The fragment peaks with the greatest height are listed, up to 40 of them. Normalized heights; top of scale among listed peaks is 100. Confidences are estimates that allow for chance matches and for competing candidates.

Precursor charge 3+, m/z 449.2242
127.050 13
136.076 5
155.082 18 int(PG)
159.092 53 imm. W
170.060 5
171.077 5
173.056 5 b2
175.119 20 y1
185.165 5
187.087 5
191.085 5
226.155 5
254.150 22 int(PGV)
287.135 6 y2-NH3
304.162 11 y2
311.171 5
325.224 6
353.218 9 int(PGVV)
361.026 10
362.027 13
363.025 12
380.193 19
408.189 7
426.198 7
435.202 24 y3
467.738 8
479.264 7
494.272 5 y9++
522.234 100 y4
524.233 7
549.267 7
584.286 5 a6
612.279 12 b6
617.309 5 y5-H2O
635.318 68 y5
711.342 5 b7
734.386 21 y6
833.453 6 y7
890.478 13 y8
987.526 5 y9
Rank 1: GDWPGVVLSMER, 0.99
PTMs: none
Chemical formula: C59H92N16O18S
From protein: Prolyl 3-hydroxylase 1 (P3H1, Q32P28)
Order not fixed by the main ion series: G1-D2

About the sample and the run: Species of origin: Homo sapiens. Enzymatic digestion was performed using trypsin. Fragmentation | HCD.